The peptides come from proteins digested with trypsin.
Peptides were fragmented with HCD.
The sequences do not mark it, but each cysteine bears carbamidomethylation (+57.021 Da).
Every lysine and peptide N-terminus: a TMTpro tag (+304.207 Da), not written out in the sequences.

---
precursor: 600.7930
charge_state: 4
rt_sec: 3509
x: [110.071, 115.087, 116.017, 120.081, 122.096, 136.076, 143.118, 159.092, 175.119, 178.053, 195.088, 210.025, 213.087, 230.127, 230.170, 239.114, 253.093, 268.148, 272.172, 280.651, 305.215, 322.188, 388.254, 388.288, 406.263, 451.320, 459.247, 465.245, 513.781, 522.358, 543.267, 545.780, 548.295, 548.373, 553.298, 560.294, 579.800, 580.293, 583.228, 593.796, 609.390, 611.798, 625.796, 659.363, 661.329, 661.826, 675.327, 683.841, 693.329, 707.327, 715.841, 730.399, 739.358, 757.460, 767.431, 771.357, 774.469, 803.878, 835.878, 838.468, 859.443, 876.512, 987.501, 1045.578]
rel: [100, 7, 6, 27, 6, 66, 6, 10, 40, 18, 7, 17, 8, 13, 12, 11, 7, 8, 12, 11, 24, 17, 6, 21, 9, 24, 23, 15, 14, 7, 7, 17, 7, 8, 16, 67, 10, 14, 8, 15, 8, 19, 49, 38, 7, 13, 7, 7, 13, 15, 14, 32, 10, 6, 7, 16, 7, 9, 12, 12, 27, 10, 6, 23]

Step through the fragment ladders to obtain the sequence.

The neutral mass is 2399.143 Da for the 4+ precursor at m/z 600.7930.

For the y series, read from the C-terminus and start from water plus a proton (19.018):
y1 175.119: +156.101 = R
y2 322.188: +147.069 = F
y3 459.247: +137.059 = H
y4 560.294: +101.047 = T
y5 659.363: +99.069 = V
y6 730.399: +71.036 = A
y7 859.443: +129.044 = E
y8 987.501: +128.058 = Q
Interval from the last y ion to the full peptide (MH+): 1412.65 = residues not identified by this step

Reading from the N-terminal end, the b series starts at a proton (1.007):
b1 406.263: +405.256 = T with the terminal +304.21
b2 553.298: +147.035 = M(+15.99)
b4 767.431: +214.133 = possibly L/I + T (order not shown)
b5 838.468: +71.037 = A

b 838.468 plus y 987.501 differs from the neutral mass plus two protons by 575.19 = residues not identified by this step

Result: TM(ox)<214.133>A<575.19>QEAVTHFR, incomplete where a mass is shown.

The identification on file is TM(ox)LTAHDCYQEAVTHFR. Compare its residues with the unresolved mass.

214.133 Da is LT, whose residues add up to 214.132.
575.19 Da is HDC(cam)Y, whose residues add up to 575.180.
The peptide's calculated mass is 2399.132 Da.

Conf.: very strong
What each peak is: {"immonium H": 110.071, "y4": 560.294, "immonium Y": 136.076, "b8^2+": 625.796, "y1": 175.119, "y5": 659.363, "y6": 730.399, "immonium F": 120.081, "y7": 859.443, "intact tag": 305.215, "y3": 459.247, "b7^2+": 545.780, "y2": 322.188, "b10^2+": 771.357, "b2": 553.298, "b9^2+": 707.327, "y3^2+": 230.127, "b5": 838.468, "b11^2+": 835.878, "internal TH": 239.114, "y4^2+": 280.651, "b1": 406.263, "y4-NH3": 543.267, "b5-CH4SO": 774.469, "internal HD": 253.093, "b4": 767.431, "y8": 987.501}